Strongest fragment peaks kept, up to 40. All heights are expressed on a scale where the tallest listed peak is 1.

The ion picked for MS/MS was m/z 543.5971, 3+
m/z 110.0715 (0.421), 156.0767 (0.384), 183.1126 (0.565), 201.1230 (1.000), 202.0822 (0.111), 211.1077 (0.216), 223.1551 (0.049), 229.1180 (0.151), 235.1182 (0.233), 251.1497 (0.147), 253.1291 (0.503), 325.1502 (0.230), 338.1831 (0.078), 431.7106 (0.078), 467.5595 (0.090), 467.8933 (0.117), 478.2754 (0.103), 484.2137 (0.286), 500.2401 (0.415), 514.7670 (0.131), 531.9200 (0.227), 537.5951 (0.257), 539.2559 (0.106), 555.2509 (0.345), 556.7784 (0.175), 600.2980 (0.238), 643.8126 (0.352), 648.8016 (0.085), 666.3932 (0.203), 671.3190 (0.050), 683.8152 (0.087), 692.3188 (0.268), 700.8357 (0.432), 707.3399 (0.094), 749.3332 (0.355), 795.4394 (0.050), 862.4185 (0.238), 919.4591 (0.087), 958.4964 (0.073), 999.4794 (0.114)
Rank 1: EVNSSLHLGHAGSSPH
Conf.: high, 99%
Runners-up: none
Taxon: Homo sapiens
Observed mass: 1627.769 Da
Order not shown by the fragments: E1-V2, G9-H10, G12-S14
Peak assignments:
* 156.0767 = y1
* 253.1291 = y2
* 484.2137 = y5
* 555.2509 = y6
* 749.3332 = y8
* 862.4185 = y9
* 431.7106 = y9(2+)
* 999.4794 = y10
* 500.2401 = y10(2+)
* 556.7784 = y11(2+)
* 600.2980 = y12(2+)
* 643.8126 = y13(2+)
* 700.8357 = y14(2+)
* 467.5595 = y14(3+)
* 229.1180 = b2
* 235.1182 = y2-H2O
* 211.1077 = b2-H2O
* 325.1502 = b3-H2O
* 919.4591 = b9-H2O
* 201.1230 = a2
* 537.5951 = precursor-H2O(3+)
* 202.0822 = int. NS
* 223.1551 = int. LH-CO
* 251.1497 = int. LH
* 338.1831 = int. SLH
* 110.0715 = imm H
* 467.8933 = y14(3+)+i

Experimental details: Species of origin: Homo sapiens. Note that fragmentation was by HCD.